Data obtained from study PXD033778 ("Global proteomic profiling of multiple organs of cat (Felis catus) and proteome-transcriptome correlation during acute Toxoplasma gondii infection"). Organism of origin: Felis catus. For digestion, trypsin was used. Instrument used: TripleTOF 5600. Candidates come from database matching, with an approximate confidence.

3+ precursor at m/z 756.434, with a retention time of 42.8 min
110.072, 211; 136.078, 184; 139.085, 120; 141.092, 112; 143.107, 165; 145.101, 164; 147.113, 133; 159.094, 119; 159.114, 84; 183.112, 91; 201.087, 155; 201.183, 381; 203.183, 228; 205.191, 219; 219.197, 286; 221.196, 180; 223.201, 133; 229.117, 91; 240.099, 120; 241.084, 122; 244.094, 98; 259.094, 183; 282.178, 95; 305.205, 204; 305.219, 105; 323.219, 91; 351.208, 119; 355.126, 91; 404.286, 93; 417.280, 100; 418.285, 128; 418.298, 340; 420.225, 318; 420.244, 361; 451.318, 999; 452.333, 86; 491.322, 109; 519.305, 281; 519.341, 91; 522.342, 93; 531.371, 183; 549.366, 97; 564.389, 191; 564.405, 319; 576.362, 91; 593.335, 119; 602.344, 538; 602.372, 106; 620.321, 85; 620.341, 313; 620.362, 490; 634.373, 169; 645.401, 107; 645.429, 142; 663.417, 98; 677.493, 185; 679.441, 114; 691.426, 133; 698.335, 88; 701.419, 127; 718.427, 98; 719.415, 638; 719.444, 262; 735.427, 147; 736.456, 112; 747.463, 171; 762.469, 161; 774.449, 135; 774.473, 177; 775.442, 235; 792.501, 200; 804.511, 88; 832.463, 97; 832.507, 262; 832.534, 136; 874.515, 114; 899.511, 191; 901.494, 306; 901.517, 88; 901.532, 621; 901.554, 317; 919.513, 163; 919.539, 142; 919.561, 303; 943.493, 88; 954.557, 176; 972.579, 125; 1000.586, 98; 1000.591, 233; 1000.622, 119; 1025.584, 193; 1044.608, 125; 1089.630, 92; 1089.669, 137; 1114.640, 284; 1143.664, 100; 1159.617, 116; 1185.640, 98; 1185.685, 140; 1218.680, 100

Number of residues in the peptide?
15 amino acid residues.

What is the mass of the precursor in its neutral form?
(m/z − 1.00728) × 3 = 2266.280 Da.

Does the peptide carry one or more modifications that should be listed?
Yes. Mods: an iTRAQ 8-plex tag on the N-terminus and an iTRAQ 8-plex tag on K15.

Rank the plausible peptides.
[iTRAQ8plex]-DVTVLSVAEEQDLLK[iTRAQ8plex], probability 99%

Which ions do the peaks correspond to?
b1 at 420.244, y1 at 451.318, a2 at 491.322, b2 at 519.305, y2 at 564.405, b3-18 at 602.344, b3 at 620.362, y3 at 677.493, a4 at 691.426, b4-18 at 701.419, b4 at 719.415, y4 at 792.501, a5 at 804.511, b5 at 832.507, b6-18 at 901.532, b6 at 919.539, b7-18 at 1000.591, b8 at 1089.630, b9 at 1218.680

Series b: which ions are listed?
b1, b2, b3, b4, b5, b6, b8 and b9.

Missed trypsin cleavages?
No missed sites.

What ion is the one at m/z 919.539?
That's b6 at m/z 919.539, in other words the first 6 residues (DVTVLS), charge 1+.